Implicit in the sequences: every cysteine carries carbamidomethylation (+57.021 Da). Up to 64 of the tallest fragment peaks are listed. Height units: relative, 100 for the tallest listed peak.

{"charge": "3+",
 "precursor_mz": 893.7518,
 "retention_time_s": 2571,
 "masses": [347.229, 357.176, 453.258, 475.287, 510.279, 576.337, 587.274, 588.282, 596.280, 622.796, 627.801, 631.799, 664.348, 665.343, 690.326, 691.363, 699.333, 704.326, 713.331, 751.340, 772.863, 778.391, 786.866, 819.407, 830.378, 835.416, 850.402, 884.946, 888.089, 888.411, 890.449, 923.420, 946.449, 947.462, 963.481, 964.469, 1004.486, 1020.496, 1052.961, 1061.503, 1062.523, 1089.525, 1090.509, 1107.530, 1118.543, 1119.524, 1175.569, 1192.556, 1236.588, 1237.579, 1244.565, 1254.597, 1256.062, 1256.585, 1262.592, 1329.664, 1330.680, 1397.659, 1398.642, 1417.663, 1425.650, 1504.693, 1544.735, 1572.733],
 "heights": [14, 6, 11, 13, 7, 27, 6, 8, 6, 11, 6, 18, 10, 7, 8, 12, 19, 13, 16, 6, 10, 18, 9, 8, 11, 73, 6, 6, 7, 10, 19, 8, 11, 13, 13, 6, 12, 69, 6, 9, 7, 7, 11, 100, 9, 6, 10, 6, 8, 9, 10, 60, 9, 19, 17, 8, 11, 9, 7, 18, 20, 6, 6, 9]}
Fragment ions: y3 (347.229), y5 (475.287), y6 (576.337), y7 (691.363), y8 (778.391), y9 (835.416), y10 (963.481), y11 (1020.496), y12 (1107.530), y13 (1254.597), y13^2 (627.801), y14 (1417.663), y15 (1504.693), y28^2 (1256.062), b5 (453.258), b6 (510.279), b8 (664.348), b10 (890.449), b11 (947.462), b12 (1004.486), b13 (1061.503), b14 (1118.543), b15 (1175.569), b15^2 (588.282), b16 (1262.592), b16^2 (631.799), b17 (1425.650), b17^2 (713.331), b18 (1572.733), b18^2 (786.866), b19^2 (830.378), y10-17 (946.449), y12-18 (1089.525), y12-17 (1090.509), y13-18 (1236.588), y13-17 (1237.579), b16-18 (1244.565), b16-18^2 (622.796), b17-18^2 (704.326), a17 (1397.659), a18 (1544.735), precursor-17^3 (888.089)
Peptide call: APGARGPGPEGGGGGSYFSGQGSDTGASLK
Estimated confidence: 0.99
Formula: C112H171N35O42
Calculated mass: 2678.2321 Da
Mass error: +0.6 ppm
Share of listed intensity explained: 80%
Bond coverage: 21 of 29
Source protein: Transcription factor JunB (JUNB, P17275)
Neutral mass: 2678.234 Da

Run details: Taxonomy: Homo sapiens. Conditions of this sample: strain: U2OS; treatment: untreated; time: 0 h; extract: His10-SUMO-2 conjugate purification (denaturing). Protease for the digest: trypsin. For these spectra the fragmentation method was HCD.